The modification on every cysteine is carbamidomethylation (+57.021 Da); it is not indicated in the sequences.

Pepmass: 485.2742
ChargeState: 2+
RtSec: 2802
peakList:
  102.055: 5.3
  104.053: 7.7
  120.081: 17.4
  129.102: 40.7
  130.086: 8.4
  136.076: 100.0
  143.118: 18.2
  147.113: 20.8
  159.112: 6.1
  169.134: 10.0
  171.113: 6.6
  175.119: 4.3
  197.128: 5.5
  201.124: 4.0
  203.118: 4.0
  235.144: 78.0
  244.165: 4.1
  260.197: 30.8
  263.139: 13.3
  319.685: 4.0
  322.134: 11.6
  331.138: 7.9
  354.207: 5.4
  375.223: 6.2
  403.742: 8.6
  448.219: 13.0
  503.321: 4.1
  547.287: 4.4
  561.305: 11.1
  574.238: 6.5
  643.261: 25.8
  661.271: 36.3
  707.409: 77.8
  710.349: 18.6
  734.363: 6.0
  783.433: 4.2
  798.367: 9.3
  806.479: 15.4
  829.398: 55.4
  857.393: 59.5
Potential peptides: {"YVGFKDLK": "99%"}
Modifications: none
Molecular formula: C47H72N10O12
Theoretical neutral mass: 968.5331 Da
Intensity explained: 59%
Backbone bonds with an ion: 6 of 7
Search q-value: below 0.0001
Observed mass: 968.534 Da
Residues whose order the peaks leave open: G3-F4
Fragment annotation: imm. F 120.081 | y1-H2O 129.102 | y1-NH3 130.086 | imm. Y 136.076 | y1 147.113 | a2 235.144 | y2 260.197 | b2 263.139 | y6²⁺ 354.207 | y3 375.223 | y7²⁺ 403.742 | int(GFKD) 448.219 | y4 503.321 | y6 707.409 | b6 710.349 | y7 806.479

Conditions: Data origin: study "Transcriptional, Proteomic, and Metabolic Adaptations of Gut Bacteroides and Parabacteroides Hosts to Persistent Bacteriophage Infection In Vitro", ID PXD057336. Proteins were cut into peptides with trypsin. How were the spectra acquired? On Orbitrap Exploris 480, using HCD.